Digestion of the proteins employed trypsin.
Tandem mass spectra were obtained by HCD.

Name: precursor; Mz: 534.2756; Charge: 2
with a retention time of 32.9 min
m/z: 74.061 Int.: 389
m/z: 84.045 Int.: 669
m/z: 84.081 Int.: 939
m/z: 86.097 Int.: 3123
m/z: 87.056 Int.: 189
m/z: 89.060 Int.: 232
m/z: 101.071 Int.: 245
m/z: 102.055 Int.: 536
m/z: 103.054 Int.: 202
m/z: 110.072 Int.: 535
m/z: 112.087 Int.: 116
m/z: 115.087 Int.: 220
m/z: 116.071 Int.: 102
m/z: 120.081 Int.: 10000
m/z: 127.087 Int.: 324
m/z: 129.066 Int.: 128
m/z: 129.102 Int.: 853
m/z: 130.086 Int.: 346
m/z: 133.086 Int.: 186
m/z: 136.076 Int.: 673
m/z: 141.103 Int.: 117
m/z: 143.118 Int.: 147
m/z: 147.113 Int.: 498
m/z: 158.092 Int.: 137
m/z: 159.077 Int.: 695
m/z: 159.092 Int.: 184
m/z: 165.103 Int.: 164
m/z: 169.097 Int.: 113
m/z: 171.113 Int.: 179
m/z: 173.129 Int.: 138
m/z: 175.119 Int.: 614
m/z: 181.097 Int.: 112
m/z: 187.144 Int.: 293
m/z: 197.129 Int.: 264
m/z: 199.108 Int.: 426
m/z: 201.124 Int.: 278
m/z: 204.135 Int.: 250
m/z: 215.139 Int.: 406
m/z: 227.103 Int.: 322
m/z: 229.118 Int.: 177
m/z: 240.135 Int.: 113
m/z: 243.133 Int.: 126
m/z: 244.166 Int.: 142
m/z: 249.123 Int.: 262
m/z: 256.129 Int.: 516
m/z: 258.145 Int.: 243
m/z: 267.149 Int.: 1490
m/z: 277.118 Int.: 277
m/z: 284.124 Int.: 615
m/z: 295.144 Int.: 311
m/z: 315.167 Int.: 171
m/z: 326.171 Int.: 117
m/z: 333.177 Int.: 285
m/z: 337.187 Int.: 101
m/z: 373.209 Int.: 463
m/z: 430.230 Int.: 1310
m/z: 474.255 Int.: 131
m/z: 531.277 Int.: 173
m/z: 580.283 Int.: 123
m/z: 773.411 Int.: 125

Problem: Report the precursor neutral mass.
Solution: Applying (m/z − 1.00728) × 2 yields 1066.537 Da.

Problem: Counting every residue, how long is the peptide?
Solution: Residues: 8.

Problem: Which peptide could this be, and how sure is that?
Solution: FFERHFGK
Estimated confidence: 0.95
Next best: none

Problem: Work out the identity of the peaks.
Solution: 84.045 = imm E-18, 84.081 = imm K-17, 102.055 = imm E, 110.072 = imm H, 112.087 = imm R-17, 120.081 = imm F, 129.102 = y1-18, 130.086 = y1-17, 147.113 = y1, 204.135 = y2, 249.123 = internal-FE-28, 267.149 = a2, 277.118 = internal-FE, 295.144 = b2, 580.283 = b4, 773.411 = y6

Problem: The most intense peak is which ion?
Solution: The signal at m/z 120.081 is annotated imm F: the immonium ion of phenylalanine.

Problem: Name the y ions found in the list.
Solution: y1, y2 and y6.